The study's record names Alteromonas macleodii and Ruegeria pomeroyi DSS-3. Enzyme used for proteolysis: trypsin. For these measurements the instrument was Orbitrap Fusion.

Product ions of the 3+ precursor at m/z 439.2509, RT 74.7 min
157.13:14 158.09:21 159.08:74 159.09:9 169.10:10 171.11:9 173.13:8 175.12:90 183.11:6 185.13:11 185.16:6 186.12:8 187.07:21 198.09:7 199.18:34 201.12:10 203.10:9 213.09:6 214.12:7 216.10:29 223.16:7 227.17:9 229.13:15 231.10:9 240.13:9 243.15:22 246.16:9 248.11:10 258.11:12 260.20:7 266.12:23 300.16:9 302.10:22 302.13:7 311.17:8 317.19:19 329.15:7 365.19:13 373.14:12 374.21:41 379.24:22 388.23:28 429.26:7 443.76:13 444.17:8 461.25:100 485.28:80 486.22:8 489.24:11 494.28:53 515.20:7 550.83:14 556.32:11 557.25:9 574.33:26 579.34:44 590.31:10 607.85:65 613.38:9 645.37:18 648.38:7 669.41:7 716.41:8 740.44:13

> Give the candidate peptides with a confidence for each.
TGGLTEALELRR [near certain]

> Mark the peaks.
157.13: int(AL-CO) | 158.09: y1-NH3 | 159.08: b2 | 171.11: int(GL) | 175.12: y1 | 185.13: int(AL) | 198.09: b3-H2O | 203.10: int(TE-CO) | 213.09: int(TE-H2O) | 216.10: b3 | 231.10: int(TE) | 302.13: int(TEA) | 311.17: b4-H2O | 379.24: y6++ | 443.76: y7++ | 494.28: y8++ | 550.83: y9++ | 556.32: y4-NH3 | 579.34: y10++ | 607.85: y11++ | 669.41: y5-NH3 | 740.44: y6-NH3
Likely co-fragmented peptide: LIADDAAALSGAAR (3+), giving 227.17: b2 | 246.16: y2 | 317.19: y3 | 374.21: y4 | 461.25: y5 | 574.33: y6 | 645.37: y7 | 716.41: y8